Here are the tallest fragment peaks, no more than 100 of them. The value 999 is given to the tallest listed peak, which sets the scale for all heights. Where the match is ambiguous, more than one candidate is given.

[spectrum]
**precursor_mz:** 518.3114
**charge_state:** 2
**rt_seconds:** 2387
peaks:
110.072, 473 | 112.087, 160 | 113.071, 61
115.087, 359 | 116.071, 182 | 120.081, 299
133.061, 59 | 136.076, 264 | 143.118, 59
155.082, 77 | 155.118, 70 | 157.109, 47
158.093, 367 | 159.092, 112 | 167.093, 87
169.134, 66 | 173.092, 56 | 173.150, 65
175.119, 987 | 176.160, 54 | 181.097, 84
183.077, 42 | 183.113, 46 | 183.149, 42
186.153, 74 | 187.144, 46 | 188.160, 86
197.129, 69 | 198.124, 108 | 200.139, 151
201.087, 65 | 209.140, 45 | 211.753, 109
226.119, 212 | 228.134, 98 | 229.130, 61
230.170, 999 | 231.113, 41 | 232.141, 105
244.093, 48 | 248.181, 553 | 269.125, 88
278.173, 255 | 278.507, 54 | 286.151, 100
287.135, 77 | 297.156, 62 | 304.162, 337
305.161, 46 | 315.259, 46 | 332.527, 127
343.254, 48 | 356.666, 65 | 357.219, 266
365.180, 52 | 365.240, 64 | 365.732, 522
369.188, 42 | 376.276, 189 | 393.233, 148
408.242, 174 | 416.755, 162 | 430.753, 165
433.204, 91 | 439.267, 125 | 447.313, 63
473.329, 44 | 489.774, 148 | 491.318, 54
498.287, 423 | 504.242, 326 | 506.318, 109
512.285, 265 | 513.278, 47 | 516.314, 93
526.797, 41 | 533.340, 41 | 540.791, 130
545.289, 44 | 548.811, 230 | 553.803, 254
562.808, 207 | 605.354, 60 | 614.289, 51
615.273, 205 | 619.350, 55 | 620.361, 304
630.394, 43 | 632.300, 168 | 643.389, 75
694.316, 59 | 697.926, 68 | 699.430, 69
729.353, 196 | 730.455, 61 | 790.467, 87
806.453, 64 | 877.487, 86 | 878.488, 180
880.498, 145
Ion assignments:
ion	m/z
y1 +R	175.119
y6	643.389
b1 +(+229.16)-Y	393.233
b2 +L	506.318
b3 +N	620.361
b5 +IG	790.467
y1-H2O	157.109
y1-NH3	158.093
y2-NH3	229.130
y3-NH3	286.151
y5-NH3	513.278
a1	365.240
Imm-R-NH3	112.087
Imm-Y	136.076
tag ion	230.170
Proposed peptides: {"(+229.16)-YLNIGAR": "highly likely"}
Mods: a TMT 6/10/11-plex tag on the N-terminus
Formula: C44[13C]4H79N12[15N]O12
Theoretical neutral mass: 1034.6076 Da
Backbone bonds with an ion: 5 of 6
Precursor neutral mass: 1034.608 Da
Order not shown by the fragments: I4-G5

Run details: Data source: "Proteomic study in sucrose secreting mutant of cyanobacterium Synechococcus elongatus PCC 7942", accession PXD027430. The biological material was derived from Synechococcus elongatus PCC 7942 = FACHB-805. Sample details: strain: PCC 7942. Digestion of the proteins employed trypsin. The experiment used Q Exactive HF as its mass spectrometer.